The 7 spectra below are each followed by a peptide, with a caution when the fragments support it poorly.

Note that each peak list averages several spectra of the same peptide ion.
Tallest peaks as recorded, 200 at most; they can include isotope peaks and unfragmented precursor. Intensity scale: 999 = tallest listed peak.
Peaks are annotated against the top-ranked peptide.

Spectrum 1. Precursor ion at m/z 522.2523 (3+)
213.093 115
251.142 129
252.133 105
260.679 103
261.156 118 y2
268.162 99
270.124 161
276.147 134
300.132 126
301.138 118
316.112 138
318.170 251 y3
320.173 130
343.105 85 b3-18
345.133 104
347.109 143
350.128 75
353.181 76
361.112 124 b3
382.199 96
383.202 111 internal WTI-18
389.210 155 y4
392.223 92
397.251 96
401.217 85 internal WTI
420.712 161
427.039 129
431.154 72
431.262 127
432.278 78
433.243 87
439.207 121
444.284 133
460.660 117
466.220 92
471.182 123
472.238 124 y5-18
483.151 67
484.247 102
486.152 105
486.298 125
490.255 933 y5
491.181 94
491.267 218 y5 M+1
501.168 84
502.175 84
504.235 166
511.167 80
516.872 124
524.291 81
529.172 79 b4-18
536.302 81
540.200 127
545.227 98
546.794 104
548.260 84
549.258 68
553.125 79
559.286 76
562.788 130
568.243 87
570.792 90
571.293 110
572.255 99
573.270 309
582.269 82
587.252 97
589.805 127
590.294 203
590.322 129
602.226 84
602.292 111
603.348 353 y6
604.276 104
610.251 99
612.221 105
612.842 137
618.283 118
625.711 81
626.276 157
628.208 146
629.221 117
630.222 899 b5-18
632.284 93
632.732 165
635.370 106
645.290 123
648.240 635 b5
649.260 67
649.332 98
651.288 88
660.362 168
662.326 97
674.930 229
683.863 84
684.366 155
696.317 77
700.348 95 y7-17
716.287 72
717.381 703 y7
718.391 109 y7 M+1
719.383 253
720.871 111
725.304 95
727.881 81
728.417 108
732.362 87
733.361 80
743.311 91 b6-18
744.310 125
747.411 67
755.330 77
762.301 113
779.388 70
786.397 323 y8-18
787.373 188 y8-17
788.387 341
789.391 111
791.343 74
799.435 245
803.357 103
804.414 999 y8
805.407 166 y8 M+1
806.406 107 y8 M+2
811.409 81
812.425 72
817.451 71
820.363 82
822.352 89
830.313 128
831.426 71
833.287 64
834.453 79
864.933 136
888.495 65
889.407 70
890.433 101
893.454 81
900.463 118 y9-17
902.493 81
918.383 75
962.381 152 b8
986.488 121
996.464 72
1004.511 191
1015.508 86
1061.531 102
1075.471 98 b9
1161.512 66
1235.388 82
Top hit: EAC[+57.0215]WTISNITAGNK
Match probability: 0.99
Molecular formula: C66H105N19O23S

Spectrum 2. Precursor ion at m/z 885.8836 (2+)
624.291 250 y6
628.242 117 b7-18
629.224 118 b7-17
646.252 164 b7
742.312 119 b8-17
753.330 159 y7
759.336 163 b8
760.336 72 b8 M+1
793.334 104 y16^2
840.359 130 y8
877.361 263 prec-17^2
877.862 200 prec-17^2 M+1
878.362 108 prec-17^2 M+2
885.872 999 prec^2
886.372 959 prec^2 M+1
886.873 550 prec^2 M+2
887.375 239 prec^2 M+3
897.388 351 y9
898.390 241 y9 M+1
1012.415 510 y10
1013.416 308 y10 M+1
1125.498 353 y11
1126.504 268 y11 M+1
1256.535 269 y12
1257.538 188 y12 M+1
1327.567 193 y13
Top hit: GQNGSAMIDGSESFDGAK
Match probability: 0.99
Molecular formula: C71H111N21O30S

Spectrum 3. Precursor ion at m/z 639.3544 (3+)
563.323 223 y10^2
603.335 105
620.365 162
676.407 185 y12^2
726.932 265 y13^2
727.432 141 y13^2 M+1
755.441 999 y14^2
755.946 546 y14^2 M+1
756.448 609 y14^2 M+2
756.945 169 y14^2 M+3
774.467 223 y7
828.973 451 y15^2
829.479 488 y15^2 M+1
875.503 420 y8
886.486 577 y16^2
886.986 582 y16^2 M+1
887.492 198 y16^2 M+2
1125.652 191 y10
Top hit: GSDFGTLLHITAQLLTTK
Match probability: 0.90
Molecular formula: C86H142N22O27

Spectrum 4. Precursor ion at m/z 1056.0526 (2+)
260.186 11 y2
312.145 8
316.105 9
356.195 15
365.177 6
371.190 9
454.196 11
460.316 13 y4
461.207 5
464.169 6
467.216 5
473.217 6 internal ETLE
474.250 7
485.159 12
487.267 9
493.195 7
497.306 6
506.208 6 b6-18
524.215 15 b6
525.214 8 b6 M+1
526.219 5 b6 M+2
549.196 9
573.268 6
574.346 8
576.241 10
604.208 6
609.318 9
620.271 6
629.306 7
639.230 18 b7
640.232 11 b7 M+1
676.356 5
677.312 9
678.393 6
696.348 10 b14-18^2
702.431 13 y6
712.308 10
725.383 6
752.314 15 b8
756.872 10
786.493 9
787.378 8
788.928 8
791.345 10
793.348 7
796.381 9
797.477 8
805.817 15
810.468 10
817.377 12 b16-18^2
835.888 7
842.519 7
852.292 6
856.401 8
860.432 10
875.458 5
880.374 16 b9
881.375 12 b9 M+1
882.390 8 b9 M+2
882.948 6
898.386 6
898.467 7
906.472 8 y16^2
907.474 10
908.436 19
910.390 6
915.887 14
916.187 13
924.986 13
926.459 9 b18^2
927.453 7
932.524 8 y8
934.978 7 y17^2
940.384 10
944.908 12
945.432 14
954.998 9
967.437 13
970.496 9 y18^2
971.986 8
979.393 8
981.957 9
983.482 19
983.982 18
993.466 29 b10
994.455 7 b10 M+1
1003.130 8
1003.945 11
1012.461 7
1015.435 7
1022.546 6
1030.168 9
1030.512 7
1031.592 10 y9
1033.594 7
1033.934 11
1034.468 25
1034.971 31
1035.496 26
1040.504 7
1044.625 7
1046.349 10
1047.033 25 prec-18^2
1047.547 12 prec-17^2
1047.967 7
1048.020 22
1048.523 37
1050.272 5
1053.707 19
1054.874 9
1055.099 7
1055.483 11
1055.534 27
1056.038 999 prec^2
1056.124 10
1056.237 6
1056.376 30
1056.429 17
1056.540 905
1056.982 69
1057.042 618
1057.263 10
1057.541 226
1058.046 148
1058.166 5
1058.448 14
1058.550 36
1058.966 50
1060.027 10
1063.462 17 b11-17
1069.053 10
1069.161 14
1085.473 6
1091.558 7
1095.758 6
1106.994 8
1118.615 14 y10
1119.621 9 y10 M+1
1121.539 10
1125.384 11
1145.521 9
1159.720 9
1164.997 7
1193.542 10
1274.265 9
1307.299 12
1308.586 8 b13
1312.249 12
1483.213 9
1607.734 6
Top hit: GNAGSHDLQLSVETLESLIK
Match probability: 0.99
Molecular formula: C90H151N25O33

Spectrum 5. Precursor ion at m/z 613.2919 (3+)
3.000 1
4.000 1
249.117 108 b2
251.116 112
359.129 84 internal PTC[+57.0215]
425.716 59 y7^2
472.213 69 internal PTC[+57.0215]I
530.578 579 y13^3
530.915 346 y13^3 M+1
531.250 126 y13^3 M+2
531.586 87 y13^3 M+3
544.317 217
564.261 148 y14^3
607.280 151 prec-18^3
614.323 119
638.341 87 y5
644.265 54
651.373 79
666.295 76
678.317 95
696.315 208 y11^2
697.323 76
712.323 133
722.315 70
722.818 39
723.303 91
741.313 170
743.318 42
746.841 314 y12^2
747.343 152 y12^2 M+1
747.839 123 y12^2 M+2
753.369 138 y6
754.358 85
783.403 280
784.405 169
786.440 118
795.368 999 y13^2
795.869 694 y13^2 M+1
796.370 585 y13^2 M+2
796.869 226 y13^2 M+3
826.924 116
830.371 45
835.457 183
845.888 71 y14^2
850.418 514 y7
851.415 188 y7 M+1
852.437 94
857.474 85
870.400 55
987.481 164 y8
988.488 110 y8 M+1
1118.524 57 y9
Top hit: FTPTC[+57.0215]IMHPDTYLNK
Match probability: 0.99
Molecular formula: C82H124N20O24S2

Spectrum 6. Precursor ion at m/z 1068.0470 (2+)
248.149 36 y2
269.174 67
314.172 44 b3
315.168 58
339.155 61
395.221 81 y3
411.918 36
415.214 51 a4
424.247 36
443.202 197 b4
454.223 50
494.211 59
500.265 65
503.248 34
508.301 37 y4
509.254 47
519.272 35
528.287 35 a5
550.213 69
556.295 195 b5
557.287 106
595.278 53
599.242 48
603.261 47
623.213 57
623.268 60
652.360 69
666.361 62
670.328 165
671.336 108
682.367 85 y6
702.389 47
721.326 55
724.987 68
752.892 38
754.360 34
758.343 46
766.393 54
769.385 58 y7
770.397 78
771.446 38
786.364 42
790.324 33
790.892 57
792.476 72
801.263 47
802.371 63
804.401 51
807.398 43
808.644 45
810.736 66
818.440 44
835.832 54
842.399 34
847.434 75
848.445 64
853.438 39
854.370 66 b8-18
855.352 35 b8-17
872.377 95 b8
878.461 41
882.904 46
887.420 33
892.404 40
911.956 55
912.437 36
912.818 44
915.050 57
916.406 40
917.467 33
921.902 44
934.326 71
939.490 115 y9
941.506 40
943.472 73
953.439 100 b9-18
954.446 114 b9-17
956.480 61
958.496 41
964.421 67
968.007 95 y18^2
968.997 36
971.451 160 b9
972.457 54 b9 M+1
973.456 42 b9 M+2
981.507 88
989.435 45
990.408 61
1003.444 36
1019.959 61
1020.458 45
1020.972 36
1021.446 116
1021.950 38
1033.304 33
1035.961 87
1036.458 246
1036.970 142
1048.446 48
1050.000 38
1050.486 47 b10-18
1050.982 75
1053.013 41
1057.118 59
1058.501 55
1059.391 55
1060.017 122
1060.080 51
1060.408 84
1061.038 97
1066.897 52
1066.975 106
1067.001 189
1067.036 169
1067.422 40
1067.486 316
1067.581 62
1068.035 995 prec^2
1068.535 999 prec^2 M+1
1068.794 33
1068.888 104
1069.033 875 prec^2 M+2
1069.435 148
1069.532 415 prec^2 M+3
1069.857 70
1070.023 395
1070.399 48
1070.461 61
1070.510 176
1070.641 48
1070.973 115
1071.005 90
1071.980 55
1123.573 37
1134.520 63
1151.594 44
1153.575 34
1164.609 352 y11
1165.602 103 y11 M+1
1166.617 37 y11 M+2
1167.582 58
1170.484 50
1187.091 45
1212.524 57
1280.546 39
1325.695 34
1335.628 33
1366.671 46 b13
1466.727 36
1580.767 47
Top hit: EAIEIN[+0.9840]NSVPQGLSSSIFTK
Match probability: 0.50
Other possibilities: EAIEINN[+0.9840]SVPQGLSSSIFTK - 0.50
Too few site-determining ions to place the modification firmly.

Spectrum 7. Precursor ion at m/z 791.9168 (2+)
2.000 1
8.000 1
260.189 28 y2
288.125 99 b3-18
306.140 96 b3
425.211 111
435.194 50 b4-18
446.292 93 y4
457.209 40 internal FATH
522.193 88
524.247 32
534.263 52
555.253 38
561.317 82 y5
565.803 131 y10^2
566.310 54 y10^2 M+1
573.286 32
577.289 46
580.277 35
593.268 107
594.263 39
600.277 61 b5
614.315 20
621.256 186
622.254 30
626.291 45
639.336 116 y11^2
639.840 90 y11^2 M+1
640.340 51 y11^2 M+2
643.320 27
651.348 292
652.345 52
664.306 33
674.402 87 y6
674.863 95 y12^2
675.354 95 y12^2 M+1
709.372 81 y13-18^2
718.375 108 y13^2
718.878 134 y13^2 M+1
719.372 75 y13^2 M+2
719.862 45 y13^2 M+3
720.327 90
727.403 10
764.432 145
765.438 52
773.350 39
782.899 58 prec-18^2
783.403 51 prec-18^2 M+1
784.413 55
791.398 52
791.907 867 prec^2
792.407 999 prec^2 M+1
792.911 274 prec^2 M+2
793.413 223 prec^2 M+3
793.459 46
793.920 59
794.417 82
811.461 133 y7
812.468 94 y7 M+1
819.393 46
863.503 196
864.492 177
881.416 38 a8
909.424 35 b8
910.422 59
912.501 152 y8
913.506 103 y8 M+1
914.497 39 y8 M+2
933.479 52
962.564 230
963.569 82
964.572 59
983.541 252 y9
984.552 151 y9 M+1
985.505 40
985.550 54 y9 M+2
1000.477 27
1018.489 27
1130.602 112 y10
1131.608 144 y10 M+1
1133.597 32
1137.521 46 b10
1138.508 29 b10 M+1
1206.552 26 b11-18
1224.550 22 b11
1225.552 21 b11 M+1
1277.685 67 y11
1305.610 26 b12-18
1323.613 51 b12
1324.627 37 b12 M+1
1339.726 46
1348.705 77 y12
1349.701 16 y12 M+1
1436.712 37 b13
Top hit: FSAFFATHLDSVLK
Match probability: 0.99
Molecular formula: C76H111N17O20

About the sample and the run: The sample was sourced from Zea mays. The peptide ions were fragmented by CID.